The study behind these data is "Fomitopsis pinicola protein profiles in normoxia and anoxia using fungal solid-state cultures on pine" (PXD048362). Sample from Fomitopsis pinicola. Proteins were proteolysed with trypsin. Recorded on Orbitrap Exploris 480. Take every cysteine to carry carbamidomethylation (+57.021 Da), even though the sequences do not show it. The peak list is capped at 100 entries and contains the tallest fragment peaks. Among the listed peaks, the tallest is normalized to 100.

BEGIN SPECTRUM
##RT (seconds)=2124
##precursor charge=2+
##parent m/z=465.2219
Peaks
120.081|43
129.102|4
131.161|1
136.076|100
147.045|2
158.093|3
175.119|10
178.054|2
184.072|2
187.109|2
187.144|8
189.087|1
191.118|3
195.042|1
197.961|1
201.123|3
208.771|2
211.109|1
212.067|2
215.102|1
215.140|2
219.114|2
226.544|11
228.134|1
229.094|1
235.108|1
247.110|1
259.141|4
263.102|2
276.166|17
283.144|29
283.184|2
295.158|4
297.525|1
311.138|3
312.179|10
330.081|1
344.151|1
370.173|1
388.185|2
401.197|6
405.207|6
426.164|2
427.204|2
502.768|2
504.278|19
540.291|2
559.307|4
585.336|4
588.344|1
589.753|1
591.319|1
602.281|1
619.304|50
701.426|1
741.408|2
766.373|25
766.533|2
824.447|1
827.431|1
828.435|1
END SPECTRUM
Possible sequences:
  YFDVETR: secure, 99%
Theoretical neutral mass: 928.4290 Da
Mass error: +0.2 ppm
Matched intensity: 76%
Backbone bonds with an ion: 6 of 6
Precursor neutral mass: 928.429 Da
Residues whose order the peaks leave open: none
Peak annotations: 136.076 [imm. Y], 619.304 [y5], 120.081 [imm. F], 283.144 [a2], 766.373 [y6], 504.278 [y4], 276.166 [y2], 175.119 [y1], 405.207 [y3], 259.141 [y2-NH3], 158.093 [y1-NH3], 311.138 [b2], 187.109 [int DV-CO], 426.164 [b3], 388.185 [y3-NH3], 263.102 [int FD], 602.281 [y5-NH3], 235.108 [int FD-CO], 215.102 [int DV]